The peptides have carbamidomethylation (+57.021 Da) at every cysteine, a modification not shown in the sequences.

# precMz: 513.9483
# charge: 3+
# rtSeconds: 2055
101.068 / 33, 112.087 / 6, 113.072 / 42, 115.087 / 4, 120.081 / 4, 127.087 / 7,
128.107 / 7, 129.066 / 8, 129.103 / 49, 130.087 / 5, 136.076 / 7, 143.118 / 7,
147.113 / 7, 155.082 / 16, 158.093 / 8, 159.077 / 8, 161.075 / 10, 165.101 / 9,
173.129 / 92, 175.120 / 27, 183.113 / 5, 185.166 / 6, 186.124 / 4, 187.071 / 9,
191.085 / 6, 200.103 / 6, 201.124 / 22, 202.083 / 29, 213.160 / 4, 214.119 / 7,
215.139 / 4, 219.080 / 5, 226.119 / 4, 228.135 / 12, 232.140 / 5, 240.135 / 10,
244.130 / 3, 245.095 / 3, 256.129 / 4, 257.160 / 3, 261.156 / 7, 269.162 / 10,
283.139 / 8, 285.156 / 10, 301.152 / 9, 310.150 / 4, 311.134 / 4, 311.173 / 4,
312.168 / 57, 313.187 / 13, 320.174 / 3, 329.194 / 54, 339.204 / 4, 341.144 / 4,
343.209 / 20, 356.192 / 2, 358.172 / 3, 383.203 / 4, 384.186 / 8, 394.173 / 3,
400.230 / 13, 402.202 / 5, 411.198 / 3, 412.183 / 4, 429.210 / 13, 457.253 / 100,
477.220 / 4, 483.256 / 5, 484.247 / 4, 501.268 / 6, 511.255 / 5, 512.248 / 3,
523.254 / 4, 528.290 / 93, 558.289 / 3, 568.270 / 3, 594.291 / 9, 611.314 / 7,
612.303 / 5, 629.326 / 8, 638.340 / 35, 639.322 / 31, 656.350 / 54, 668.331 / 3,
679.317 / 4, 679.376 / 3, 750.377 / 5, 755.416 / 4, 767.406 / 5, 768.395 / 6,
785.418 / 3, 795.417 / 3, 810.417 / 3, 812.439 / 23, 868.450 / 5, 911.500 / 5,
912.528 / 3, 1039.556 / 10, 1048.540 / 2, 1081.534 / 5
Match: TVSNVGAVGVQAGAPGR
Confidence: 99%
Could also be: -
Elemental formula: C64H110N22O22
Calculated mass: 1538.8165 Da
Mass error: +4.3 ppm
Share of listed intensity explained: 64%
Backbone bonds with an ion: 14 of 16
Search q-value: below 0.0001
Observed mass: 1538.823 Da
Order not shown by the fragments: T1-V2, S3-N4
Fragment matches:
175.120: y1
232.140: y2
329.194: y3
165.101: y3 2+
400.230: y4
457.253: y5
528.290: y6
656.350: y7
755.416: y8
812.439: y9
911.500: y10
201.124: b2
402.202: b4
501.268: b5
558.289: b6
629.326: b7
785.418: b9
158.093: y1-NH3
312.168: y3-NH3
383.203: y4-NH3
639.322: y7-NH3
795.417: y9-NH3
183.113: b2-H2O
384.186: b4-H2O
483.256: b5-H2O
611.314: b7-H2O
612.303: b7-NH3
767.406: b9-H2O
768.395: b9-NH3
173.129: a2
127.087: internal PG-CO
129.066: internal GA
155.082: internal PG
186.124: internal NV-CO
200.103: internal QA
202.083: internal SN
214.119: internal NV
226.119: internal GAP
228.135: internal VQ
283.139: internal GAPG
285.156: internal GVQ
301.152: internal VSN
356.192: internal GVQA
358.172: internal SNVG
112.087: imm. R-NH3

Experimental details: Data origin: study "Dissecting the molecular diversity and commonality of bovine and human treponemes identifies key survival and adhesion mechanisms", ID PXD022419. The sample: material: cell pellet. Proteins were cut into peptides with trypsin. MS instrument: Q Exactive.